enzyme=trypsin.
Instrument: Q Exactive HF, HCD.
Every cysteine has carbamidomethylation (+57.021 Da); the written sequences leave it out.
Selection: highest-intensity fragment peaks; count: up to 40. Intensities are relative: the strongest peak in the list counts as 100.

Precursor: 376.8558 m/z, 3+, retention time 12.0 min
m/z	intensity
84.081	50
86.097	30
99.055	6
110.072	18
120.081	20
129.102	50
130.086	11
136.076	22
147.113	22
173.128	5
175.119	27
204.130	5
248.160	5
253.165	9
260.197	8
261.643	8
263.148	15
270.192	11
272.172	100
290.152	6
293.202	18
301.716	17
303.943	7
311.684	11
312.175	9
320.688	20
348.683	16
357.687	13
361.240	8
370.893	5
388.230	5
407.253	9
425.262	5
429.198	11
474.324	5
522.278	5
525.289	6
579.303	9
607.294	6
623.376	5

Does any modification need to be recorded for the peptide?
Yes. Modification(s): deamidation on N4.

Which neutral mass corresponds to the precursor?
1127.546 Da = 3 × (m/z − 1.00728).

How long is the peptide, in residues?
It contains 9 residues.

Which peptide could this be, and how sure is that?
LRHN(deam)GYDPR
Conf.: almost certain, 99%
Close rivals: -

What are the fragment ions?
86.097 imm L/I; 110.072 imm H; 136.076 imm Y; 175.119 y_1+; 204.130 b_3++; 253.165 b_2-NH3+; 261.643 b_4++; 270.192 b_2+; 272.172 y_2+; 290.152 b_5++; 407.253 b_3+; 429.198 b_7++; 522.278 b_4+; 579.303 b_5+; 607.294 y_5+

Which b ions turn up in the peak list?
b2, b3, b4, b5 and b7.

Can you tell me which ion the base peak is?
The identity of the m/z 272.172 peak is y_2+: the last 2 residues (PR), charge 1+.